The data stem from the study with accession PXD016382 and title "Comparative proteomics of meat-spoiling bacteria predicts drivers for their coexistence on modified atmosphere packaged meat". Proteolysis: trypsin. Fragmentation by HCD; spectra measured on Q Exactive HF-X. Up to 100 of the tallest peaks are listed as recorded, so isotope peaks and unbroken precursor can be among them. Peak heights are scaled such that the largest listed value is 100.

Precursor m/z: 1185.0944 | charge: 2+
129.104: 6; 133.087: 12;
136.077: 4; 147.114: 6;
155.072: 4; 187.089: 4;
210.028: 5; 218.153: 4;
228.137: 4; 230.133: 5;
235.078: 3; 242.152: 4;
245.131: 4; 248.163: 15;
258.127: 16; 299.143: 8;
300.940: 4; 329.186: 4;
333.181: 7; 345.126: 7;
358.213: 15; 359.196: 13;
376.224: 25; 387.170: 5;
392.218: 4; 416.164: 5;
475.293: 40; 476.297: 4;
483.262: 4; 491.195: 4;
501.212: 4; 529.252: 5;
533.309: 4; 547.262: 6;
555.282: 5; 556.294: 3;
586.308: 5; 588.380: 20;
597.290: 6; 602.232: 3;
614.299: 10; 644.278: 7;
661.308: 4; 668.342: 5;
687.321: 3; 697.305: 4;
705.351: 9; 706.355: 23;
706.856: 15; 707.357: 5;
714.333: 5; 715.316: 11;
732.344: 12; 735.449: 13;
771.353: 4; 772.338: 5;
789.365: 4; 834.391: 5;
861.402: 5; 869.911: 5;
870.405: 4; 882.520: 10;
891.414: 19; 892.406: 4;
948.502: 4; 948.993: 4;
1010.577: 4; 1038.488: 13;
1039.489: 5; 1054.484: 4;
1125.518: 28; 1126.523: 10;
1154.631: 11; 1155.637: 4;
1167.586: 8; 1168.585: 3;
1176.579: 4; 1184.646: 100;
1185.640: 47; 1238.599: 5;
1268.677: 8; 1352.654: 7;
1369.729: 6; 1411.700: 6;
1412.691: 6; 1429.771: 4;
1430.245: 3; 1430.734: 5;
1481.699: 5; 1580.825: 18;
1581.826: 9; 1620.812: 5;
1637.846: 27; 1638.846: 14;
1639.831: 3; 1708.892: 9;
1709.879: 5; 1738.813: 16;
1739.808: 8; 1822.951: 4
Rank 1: GALSM(ox)ANAGPNTNGSQFFIVQTK, probability 0.99
Modifications: oxidation on M5 | Chemical formula: C102H161N29O34S | Calculated monoisotopic mass: 2368.1481 Da | Bond coverage: 17 of 22 | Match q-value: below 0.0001 | Neutral mass: 2368.174 Da
Annotated peaks:
mz,ion
129.104,y1-H2O
147.114,y1
228.137,internal VQ
235.078,internal SM(ox)
242.152,b3
248.163,y2
329.186,b4
358.213,y3-H2O
359.196,y3-NH3
376.224,y3
387.170,internal NTNG
475.293,y4
476.297,y4 iso1
483.262,b6-CH4SO
529.252,b6-H2O
547.262,b6
588.380,y5
644.278,b7-NH3
661.308,b7
668.342,b8-CH4SO
714.333,b8-H2O
715.316,b8-NH3
732.344,b8
735.449,y6
771.353,b9-H2O
772.338,b9-NH3
789.365,b9
882.520,y7
1010.577,y8
1154.631,y10
1155.637,y10 iso1
1268.677,y11
1369.729,y12
1580.825,y14
1581.826,y14 iso1
1620.812,y15-NH3
1637.846,y15
1638.846,y15 iso1
1708.892,y16